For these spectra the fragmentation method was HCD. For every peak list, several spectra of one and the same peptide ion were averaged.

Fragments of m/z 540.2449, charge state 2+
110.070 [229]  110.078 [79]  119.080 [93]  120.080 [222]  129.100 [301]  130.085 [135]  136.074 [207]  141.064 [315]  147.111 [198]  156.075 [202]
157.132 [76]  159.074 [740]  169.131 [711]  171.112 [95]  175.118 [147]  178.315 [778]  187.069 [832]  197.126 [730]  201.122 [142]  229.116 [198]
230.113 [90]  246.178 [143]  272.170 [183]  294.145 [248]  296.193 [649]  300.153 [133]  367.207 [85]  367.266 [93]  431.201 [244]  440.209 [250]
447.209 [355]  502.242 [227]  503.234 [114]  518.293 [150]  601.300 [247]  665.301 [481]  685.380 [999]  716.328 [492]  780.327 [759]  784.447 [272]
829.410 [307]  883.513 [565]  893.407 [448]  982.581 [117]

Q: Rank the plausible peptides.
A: GELDYAHM[Oxidation]K
Conf.: 99%

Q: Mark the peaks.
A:
* 110.070 = immonium H
* 129.100 = y_1-H2O
* 130.085 = y_1-NH3
* 136.074 = immonium Y
* 147.111 = y_1
* 159.074 = a_2
* 187.069 = b_2
* 294.145 = y_2
* 300.153 = b_3
* 367.207 = y_3-CH4SO
* 431.201 = y_3
* 447.209 = y_7 2+
* 502.242 = y_4
* 601.300 = y_5-CH4SO
* 665.301 = y_5
* 716.328 = y_6-CH4SO
* 780.327 = y_6
* 829.410 = y_7-CH4SO
* 893.407 = y_7

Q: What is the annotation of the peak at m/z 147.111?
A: m/z 147.111 corresponds to y_1, i.e. the last residue (K), charge 1+.

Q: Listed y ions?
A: y1, y2, y3, y4, y5, y6 and y7.